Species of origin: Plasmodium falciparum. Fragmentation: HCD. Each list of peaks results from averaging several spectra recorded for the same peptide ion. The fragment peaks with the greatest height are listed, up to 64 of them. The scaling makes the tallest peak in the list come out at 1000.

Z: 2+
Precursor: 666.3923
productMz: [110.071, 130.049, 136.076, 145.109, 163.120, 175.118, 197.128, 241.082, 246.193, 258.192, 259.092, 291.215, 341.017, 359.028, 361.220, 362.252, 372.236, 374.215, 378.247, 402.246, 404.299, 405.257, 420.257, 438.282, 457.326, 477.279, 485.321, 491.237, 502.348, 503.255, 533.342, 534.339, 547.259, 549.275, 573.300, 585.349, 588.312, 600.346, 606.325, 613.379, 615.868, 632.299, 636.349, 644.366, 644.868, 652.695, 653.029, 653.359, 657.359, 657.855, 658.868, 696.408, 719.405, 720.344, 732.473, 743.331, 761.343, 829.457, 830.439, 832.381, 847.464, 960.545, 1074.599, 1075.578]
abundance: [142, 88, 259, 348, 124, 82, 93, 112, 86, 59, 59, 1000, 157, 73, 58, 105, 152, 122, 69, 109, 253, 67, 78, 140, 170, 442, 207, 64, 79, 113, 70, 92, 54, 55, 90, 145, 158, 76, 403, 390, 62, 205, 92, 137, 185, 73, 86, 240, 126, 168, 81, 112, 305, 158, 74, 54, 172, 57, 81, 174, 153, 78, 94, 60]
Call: [+144.1021]-INLQIEGEK[+144.1021] (prob. 0.99)
Molecular formula: C53[13C]6H102N14[15N]2O18; Source protein: Iron-sulfur cluster assembly protein SufD (SufD, Q8IIW9)
Marked peaks:
whole tag	145.109
b1	258.192
y1	291.215
b2	372.236
y2-H2O	402.246
y2	420.257
a3	457.326
y3	477.279
b3	485.321
y4-H2O	588.312
y4	606.325
b4	613.379
y5	719.405
y6-H2O	829.457
y6-NH3	830.439
y6	847.464
y7	960.545
y8	1074.599